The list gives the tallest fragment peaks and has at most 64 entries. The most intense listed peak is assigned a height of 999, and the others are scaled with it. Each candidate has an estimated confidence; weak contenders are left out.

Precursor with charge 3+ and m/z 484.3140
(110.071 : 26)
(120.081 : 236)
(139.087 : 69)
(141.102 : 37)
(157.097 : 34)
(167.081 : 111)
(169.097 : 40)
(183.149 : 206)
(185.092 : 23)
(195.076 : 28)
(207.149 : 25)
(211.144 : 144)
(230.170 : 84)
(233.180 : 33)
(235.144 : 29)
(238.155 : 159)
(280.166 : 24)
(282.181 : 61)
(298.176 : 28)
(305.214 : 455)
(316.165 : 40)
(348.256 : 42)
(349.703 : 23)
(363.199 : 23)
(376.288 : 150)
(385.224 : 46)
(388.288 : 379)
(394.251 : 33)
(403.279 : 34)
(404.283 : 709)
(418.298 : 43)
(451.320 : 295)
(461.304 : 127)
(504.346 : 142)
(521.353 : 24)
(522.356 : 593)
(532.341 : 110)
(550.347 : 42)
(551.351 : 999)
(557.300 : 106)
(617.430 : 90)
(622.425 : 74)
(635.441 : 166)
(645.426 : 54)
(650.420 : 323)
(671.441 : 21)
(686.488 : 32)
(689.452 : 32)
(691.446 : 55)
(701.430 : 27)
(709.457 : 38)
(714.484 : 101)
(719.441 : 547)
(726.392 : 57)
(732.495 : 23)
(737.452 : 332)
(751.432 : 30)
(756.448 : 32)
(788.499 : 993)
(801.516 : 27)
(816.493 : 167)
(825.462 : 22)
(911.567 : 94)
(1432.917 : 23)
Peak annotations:
- 551.351: b2+
- 788.499: a5+
- 404.283: b1+
- 522.356: y2+
- 719.441: b4+
- 305.214: whole tag
- 650.420: b3+
- 451.320: y1+
- 120.081: imm(F)
- 183.149: internal PL-CO
- 816.493: b5+
- 635.441: y3+
- 376.288: a1+
- 211.144: internal PL
- 504.346: y2-H2O+
- 167.081: internal S(-h2o)P
- 714.484: y4-H2O+
- 911.567: b6-H2O+
- 617.430: y3-H2O+
- 622.425: a3+
- 139.087: internal S(-h2o)P-CO
- 282.181: internal PLA
- 691.446: a4+
- 169.097: internal VS(-h2o)
- 316.165: internal FVS(-h2o)
- 141.102: internal VS(-h2o)-CO
- 701.430: b4-H2O+
- 801.516: y5+
- 280.166: internal S(-h2o)PL
- 732.495: y4+
Candidate sequences:
1. (tmtpro)-VFVS(-h2o)PLAK(tmtpro) (90%)
Chemical formula: C58[13C]14H117N11[15N]4O15
Monoisotopic mass: 1449.9205 Da
Precursor mass error: -0.2 ppm
Matched intensity: 76%
Cleavages seen: 7 of 7
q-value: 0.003
Taxon: Rattus norvegicus
Order not shown by the fragments: none

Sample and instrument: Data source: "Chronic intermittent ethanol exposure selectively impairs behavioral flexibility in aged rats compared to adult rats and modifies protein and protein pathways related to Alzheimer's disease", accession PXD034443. The sample was prepared from Rattus norvegicus. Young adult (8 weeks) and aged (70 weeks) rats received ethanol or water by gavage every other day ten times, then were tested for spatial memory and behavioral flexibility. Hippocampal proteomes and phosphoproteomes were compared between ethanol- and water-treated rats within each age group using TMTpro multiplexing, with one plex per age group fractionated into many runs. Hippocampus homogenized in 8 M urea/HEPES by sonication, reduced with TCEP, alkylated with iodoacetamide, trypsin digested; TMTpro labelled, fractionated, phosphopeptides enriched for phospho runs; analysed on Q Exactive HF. Sample details: material: hippocampus; time: young adult (8 weeks old at start); tmt mix: ethanol gavage and water gavage rats; fraction: 24. Proteins were proteolysed with trypsin. For these measurements the instrument was Q Exactive HF.